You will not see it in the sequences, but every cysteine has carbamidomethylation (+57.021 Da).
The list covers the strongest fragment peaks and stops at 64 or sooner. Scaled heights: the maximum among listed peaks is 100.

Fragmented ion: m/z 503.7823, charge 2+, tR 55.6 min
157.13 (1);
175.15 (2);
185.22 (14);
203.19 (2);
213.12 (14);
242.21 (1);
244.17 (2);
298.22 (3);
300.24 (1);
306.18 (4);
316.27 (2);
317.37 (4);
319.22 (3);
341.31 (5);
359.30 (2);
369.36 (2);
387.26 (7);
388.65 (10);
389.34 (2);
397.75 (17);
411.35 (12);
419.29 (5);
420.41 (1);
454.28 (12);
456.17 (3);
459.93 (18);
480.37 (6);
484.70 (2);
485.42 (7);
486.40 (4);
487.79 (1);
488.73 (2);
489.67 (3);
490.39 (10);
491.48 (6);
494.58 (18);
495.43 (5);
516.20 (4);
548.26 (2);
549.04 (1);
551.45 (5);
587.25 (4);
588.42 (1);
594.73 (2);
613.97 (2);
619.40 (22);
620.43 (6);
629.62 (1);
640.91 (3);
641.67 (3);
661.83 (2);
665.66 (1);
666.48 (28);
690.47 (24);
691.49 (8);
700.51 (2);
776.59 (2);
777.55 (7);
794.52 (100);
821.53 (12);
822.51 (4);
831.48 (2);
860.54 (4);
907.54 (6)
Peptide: VLQDAYGLK (99%)
Mods: none
Elemental formula: C46H75N11O14
Precursor error: +0.5 ppm
Share of listed intensity explained: 54%
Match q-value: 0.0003
Protein match: Aspartate-semialdehyde dehydrogenase (asd, A0A0H3KGC8)
Protein positions: 137-145
Organism: Staphylococcus aureus
Measured neutral mass: 1005.550 Da
Peak annotations: 185.22 a2; 213.12 b2; 317.37 y3; 341.31 b3; 397.75 y7(2+); 454.28 y8(2+); 480.37 y4; 551.45 y5; 666.48 y6; 690.47 b6; 691.49 b6 iso1; 777.55 y7-17; 794.52 y7; 860.54 b8; 907.54 y8

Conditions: Species sampled: Staphylococcus aureus subsp. aureus str. Newman. Protein cleavage by trypsin. The spectra were recorded with CID fragmentation. MS2 resolution: low (0.5 m/z tolerance).